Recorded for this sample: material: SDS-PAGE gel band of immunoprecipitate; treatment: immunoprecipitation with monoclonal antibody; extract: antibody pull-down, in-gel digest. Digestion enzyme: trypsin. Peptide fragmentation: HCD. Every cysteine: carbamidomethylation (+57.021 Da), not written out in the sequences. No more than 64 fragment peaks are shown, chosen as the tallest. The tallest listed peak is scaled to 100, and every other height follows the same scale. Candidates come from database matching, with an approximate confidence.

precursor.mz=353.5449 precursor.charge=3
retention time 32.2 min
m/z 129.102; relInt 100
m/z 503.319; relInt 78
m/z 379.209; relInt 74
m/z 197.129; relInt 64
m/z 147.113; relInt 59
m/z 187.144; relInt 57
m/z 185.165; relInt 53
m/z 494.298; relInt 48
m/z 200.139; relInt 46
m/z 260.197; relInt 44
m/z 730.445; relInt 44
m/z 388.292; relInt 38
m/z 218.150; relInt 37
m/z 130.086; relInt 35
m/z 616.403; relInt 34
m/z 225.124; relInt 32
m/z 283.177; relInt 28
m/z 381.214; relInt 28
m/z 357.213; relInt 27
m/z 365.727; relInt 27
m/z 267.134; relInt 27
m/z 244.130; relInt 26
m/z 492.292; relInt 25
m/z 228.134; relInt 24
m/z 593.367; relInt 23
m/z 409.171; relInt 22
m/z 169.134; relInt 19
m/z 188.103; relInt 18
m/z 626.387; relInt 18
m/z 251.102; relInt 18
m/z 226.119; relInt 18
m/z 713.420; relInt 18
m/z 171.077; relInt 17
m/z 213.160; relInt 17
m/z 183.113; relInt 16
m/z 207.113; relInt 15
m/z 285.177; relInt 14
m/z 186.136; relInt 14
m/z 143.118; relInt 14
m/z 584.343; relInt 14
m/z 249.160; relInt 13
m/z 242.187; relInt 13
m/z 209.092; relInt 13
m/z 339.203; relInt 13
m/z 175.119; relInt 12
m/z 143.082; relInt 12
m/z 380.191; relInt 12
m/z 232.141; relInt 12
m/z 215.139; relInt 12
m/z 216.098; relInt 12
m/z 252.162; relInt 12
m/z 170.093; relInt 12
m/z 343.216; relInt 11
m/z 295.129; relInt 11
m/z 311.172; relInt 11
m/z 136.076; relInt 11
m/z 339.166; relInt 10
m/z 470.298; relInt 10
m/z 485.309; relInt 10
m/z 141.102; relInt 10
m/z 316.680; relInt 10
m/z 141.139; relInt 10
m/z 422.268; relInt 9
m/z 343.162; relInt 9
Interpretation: NTLNIDKLK (0.99)
Elemental formula: C46H83N13O15 | Mass error: -0.3 ppm | Bonds covered: 7 of 8 | Source protein: Nucleoporin p58/p45 (NUP58, Q9BVL2) | Protein's organism: Homo sapiens | Precursor neutral mass: 1057.613 Da
Fragment matches: 129.102 = y1-H2O, 130.086 = y1-NH3, 147.113 = y1, 186.136 = y3-NH3^2, 188.103 = a2, 216.098 = b2, 242.187 = y2-H2O, 252.162 = y4^2, 260.197 = y2, 311.172 = b3-H2O, 343.162 = int NID, 357.213 = y6-NH3^2, 365.727 = y6^2, 388.292 = y3, 422.268 = y7^2, 470.298 = int IDKL, 485.309 = y4-H2O, 503.319 = y4, 616.403 = y5, 713.420 = y6-NH3, 730.445 = y6